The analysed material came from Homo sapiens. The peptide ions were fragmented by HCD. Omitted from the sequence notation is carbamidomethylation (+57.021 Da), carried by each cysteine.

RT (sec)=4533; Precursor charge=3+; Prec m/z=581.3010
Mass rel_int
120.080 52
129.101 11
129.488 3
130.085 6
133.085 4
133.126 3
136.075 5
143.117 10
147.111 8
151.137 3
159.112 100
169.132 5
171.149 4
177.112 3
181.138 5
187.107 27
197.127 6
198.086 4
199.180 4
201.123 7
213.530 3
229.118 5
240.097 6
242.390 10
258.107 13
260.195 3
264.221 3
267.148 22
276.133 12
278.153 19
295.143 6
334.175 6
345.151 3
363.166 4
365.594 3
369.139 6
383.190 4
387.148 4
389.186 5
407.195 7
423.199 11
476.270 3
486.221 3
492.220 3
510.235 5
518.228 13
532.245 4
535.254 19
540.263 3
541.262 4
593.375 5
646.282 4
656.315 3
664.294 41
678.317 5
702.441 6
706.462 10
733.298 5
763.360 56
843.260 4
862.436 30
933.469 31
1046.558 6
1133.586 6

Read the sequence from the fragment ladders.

The precursor at m/z 581.3010, charge 3+, has a neutral mass of 1740.881 Da.

Starting from water plus a proton (19.018), the y series reads from the C-terminus:
y1 147.111: +128.093 = K
y2 278.153: +131.042 = M
y3 407.195: +129.042 = E
y4 535.254: +128.059 = Q
y5 664.294: +129.040 = E
y6 763.360: +99.066 = V
y7 862.436: +99.076 = V
y8 933.469: +71.033 = A
y9 1046.558: +113.089 = L/I
y10 1133.586: +87.028 = S
The whole peptide (MH+) lies 608.30 above the last y ion, matching a stretch of undetermined residues

b series from the N-terminal end, starting value H+ (1.007):
b2 187.107: +186.100 = a gap, perhaps S + V
b3 334.175: +147.068 = F

The complement of y 1133.586 lies 275.13 from b 334.175: a gap, perhaps F + Q, or K + M(+15.99)

Partial sequence: [gap 186.100]F[gap 275.13]SLAVVEQEMK. Each L may be isoleucine.

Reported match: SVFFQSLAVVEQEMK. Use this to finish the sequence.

SV weighs 186.100, for the gap of 186.100.
FQ weighs 275.127, for the gap of 275.13.
The peptide's calculated mass is 1740.876 Da.

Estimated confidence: 99%
Matched peaks: {"120.080": "immonium F", "129.101": "y_1-H2O", "130.085": "y_1-NH3", "147.111": "y_1", "159.112": "a_2", "187.107": "b_2", "201.123": "int SL", "229.118": "int VE", "240.097": "int EQ-H2O", "258.107": "int EQ", "267.148": "int FF-CO", "276.133": "int FQ", "278.153": "y_2", "295.143": "int FF", "334.175": "b_3", "363.166": "int FQS", "369.139": "int EQE-H2O", "387.148": "int EQE", "389.186": "y_3-H2O", "407.195": "y_3", "423.199": "int FFQ", "486.221": "int VEQE", "510.235": "int FFQS", "518.228": "y_4-NH3", "535.254": "y_4", "646.282": "y_5-H2O", "664.294": "y_5", "678.317": "b_6-H2O", "763.360": "y_6", "862.436": "y_7", "933.469": "y_8", "1046.558": "y_9", "1133.586": "y_10"}